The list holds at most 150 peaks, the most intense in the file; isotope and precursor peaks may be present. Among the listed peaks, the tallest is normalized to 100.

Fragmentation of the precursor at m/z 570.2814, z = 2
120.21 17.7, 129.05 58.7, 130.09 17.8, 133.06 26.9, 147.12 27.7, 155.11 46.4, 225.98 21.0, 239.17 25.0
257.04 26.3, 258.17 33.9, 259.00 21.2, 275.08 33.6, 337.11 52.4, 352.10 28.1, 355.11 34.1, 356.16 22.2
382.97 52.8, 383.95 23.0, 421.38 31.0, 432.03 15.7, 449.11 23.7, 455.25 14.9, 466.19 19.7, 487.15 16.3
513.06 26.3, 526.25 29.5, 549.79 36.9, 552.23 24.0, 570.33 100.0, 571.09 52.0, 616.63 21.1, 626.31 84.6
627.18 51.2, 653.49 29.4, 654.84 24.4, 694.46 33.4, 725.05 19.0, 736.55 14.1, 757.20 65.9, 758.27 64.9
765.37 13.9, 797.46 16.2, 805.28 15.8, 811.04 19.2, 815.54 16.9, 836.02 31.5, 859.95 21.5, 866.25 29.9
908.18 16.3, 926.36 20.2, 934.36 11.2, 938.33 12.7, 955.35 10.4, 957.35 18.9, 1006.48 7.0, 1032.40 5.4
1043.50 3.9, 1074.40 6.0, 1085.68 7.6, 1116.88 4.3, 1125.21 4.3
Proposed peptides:
  [Gln->pyro-Glu]-QASIMGFFQK: 98%
PTMs: cyclisation to pyroglutamate on the N-terminus
Calculated mass: 1138.5481 Da
Explained intensity: 28%
Cleavages seen: 5 of 9
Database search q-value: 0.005
Measured neutral mass: 1138.548 Da
Marked peaks:
* 120.21 = immonium F
* 129.05 = y1-18
* 147.12 = y1
* 155.11 = a2
* 257.04 = y2-18
* 275.08 = y2
* 382.97 = b4
* 552.23 = y4-17
* 626.31 = y5
* 757.20 = y6
* 957.35 = y8

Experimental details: Organism(s): Xenopus laevis. Enzyme: trypsin. Measured on Orbitrap Fusion (HCD). Fragment tolerance: 0.5 m/z.